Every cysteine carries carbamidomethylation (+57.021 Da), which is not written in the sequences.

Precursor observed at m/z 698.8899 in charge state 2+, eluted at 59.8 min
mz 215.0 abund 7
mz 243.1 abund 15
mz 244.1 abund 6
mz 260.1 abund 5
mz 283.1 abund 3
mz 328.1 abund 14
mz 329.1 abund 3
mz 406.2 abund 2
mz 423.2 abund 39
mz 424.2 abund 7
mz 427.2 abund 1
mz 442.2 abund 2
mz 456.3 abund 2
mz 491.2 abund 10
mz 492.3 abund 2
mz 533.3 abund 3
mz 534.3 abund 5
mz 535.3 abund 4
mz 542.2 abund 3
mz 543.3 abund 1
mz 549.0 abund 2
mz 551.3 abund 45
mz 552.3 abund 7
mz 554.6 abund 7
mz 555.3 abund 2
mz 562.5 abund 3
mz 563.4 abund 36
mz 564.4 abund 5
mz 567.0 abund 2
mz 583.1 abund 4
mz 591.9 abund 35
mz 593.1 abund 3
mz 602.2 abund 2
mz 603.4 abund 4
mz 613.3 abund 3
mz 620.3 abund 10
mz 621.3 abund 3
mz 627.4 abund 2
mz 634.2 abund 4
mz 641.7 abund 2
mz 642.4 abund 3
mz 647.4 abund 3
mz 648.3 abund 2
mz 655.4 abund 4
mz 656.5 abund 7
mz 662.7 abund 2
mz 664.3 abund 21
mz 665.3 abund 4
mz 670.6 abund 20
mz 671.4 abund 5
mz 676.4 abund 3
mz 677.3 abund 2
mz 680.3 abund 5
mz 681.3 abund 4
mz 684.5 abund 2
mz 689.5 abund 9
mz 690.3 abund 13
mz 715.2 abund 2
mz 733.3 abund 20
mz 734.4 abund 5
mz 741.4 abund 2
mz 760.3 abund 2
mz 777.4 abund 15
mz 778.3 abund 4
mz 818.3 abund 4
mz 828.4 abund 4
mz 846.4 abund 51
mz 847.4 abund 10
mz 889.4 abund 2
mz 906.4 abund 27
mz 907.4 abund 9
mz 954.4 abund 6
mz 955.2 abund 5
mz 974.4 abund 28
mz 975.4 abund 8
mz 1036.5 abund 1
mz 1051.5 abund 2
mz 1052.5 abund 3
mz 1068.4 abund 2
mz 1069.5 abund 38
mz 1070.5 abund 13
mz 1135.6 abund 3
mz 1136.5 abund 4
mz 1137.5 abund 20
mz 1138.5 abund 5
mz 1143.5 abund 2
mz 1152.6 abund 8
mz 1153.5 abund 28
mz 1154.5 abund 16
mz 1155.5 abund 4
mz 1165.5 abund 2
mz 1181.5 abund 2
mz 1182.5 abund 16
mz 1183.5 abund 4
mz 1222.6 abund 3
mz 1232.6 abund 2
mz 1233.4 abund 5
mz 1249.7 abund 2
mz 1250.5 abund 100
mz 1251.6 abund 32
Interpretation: DVLYELLQYIK
Posterior probability: 99%
PTMs: none
Precursor mass error: +0.2 ppm
Intensity explained: 69%
Cleavages seen: 9 of 10
Precursor neutral mass: 1395.765 Da
Peak identities:
  260.1 y2+
  423.2 y3+
  551.3 y4+
  664.3 y5+
  777.4 y6+
  906.4 y7+
  1069.5 y8+
  1182.5 y9+
  591.9 y9++
  215.0 b2+
  328.1 b3+
  491.2 b4+
  620.3 b5+
  733.3 b6+
  846.4 b7+
  974.4 b8+
  1137.5 b9+
  1250.5 b10+
  243.1 y2-NH3+
  406.2 y3-NH3+
  534.3 y4-NH3+
  647.4 y5-NH3+
  760.3 y6-NH3+
  1051.5 y8-H2O+
  1052.5 y8-NH3+
  602.2 b5-H2O+
  828.4 b7-H2O+
  1232.6 b10-H2O+
  1222.6 a10+
  424.2 y3+ 13C
  492.3 b4+ 13C
  552.3 y4+ 13C
  621.3 b5+ 13C
  665.3 y5+ 13C
  734.4 b6+ 13C
  778.3 y6+ 13C
  847.4 b7+ 13C
  907.4 y7+ 13C
  975.4 b8+ 13C
  1070.5 y8+ 13C
  1138.5 b9+ 13C
  1183.5 y9+ 13C
  1251.6 b10+ 13C

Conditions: The sample: run type: standard; material: synthetic tryptic peptide pool. Mass spectrometer Orbitrap Fusion ETD, fragmentation CID. Fragment tolerance: 0.5 m/z. Material: synthetic peptides.